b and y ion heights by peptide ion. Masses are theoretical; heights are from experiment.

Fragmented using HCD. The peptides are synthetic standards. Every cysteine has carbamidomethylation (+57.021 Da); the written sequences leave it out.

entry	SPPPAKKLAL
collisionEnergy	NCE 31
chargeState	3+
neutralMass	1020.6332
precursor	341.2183
Product m/z|rel. int.|ion
132.102|31|y(1)
185.092|19|b(2)
203.139|22|y(2)
282.145|4|b(3)
370.755|100|y(7)++
419.281|97|y(8)++
444.318|26|y(4)
467.808|9|y(9)++
572.413|18|y(5)
643.450|25|y(6)
740.503|61|y(7)
837.556|13|y(8)
//

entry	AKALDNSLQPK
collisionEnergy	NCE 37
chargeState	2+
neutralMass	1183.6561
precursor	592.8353
Product m/z|rel. int.|ion
147.113|15|y(1)
200.139|50|b(2)
244.166|100|y(2)
271.176|23|b(3)
372.224|12|y(3)
384.261|5|b(4)
485.308|6|y(4)
499.287|5|b(5)
557.317|8|y(10)++
572.340|9|y(5)
613.330|2|b(6)
686.383|17|y(6)
700.362|5|b(7)
801.410|28|y(7)
813.446|4|b(8)
914.494|24|y(8)
941.505|6|b(9)
985.531|50|y(9)
//

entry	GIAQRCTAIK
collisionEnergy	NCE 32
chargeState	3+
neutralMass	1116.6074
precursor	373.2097
Product m/z|rel. int.|ion
147.113|100|y(1)
171.113|31|b(2)
242.150|1|b(3)
260.197|21|y(2)
331.234|5|y(3)
374.710|2|y(6)++
432.282|2|y(4)
438.740|10|y(7)++
474.258|76|y(8)++
592.312|3|y(5)
748.413|4|y(6)
//

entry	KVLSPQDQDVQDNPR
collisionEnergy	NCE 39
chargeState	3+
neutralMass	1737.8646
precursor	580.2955
Product m/z|rel. int.|ion
175.119|19|y(1)
228.171|2|b(2)
272.172|44|y(2)
341.255|24|b(3)
386.215|65|y(3)
428.287|30|b(4)
501.242|46|y(4)
525.340|5|b(5)
629.300|100|y(5)
653.398|11|b(6)
728.369|45|y(6)
768.425|15|b(7)
843.396|43|y(7)
971.454|10|y(8)
1011.511|21|b(9)
1086.481|12|y(9)
1214.540|2|y(10)
//

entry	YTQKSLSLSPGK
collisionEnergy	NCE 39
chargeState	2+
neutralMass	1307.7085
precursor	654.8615
Product m/z|rel. int.|ion
147.113|17|y(1)
204.134|32|y(2)
265.118|6|b(2)
301.187|100|y(3)
388.219|25|y(4)
393.177|2|b(3)
458.777|2|y(9)++
501.303|3|y(5)
521.272|2|b(4)
522.806|1|y(10)++
588.335|9|y(6)
608.304|3|b(5)
701.419|4|y(7)
721.388|1|b(6)
788.451|13|y(8)
808.420|2|b(7)
916.546|8|y(9)
921.504|1|b(8)
1008.536|1|b(9)
1044.605|2|y(10)
1145.652|1|y(11)
//

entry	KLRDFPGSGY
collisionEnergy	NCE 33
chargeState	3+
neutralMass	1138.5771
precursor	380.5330
Product m/z|rel. int.|ion
182.081|100|y(1)
239.103|17|y(2)
257.161|4|b(4)++
330.695|14|b(5)++
379.221|8|b(6)++
398.287|2|b(3)
407.732|10|b(7)++
451.248|5|b(8)++
479.759|3|b(9)++
513.314|15|b(4)
660.383|25|b(5)
814.457|10|b(7)
//

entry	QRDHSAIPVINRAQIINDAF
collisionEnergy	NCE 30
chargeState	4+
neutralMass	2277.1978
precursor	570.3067
Product m/z|rel. int.|ion
166.086|100|y(1)
237.123|7|y(2)
269.130|2|b(4)++
312.646|7|b(5)++
348.165|44|b(6)++
400.194|3|b(3)
404.707|49|b(7)++
453.233|8|b(8)++
486.936|1|b(13)+++
502.767|8|b(9)++
529.622|14|b(14)+++
537.253|1|b(4)
559.309|2|b(10)++
567.317|13|b(15)+++
605.011|1|b(16)+++
643.026|1|b(17)+++
681.368|4|b(18)+++
694.381|3|b(12)++
695.322|12|b(6)
729.900|2|b(13)++
793.929|18|b(14)++
808.406|32|b(7)
827.967|1|y(15)++
850.471|21|b(15)++
907.013|5|b(16)++
964.035|1|b(17)++
1004.527|1|b(9)
1021.548|8|b(18)++
//

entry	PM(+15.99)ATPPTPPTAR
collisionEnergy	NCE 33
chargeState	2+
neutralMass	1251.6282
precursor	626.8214
Product m/z|rel. int.|ion
175.119|18|y(1)
245.095|26|b(2)
316.133|18|b(3)
370.208|7|y(7)++
417.180|34|b(4)
418.735|23|y(8)++
541.309|10|y(5)
739.410|12|y(7)
836.462|100|y(8)
937.510|17|y(9)
1008.547|15|y(10)
//

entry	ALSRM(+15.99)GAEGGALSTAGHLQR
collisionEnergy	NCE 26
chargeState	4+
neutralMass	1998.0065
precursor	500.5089
Product m/z|rel. int.|ion
175.119|6|y(1)
185.128|18|b(2)
277.164|4|y(4)++
303.178|5|y(2)
305.675|4|y(5)++
316.663|1|b(6)++
328.186|1|y(9)+++
341.193|5|y(6)++
352.181|5|b(7)++
391.717|10|y(7)++
416.262|7|y(3)
416.703|5|b(8)++
435.233|39|y(8)++
445.213|1|b(9)++
473.724|8|b(10)++
491.775|31|y(9)++
509.243|5|b(11)++
527.294|10|y(10)++
553.320|6|y(4)
555.804|13|y(11)++
575.297|20|b(5)
576.625|5|y(17)+++
584.315|60|y(12)++
605.636|100|y(18)+++
610.342|23|y(5)
632.318|5|b(6)
643.330|10|y(19)+++
648.836|20|y(13)++
681.379|15|y(6)
703.356|10|b(7)
782.427|11|y(7)
832.398|5|b(8)
869.459|21|y(8)
946.441|4|b(10)
982.543|2|y(9)
1017.478|2|b(11)
//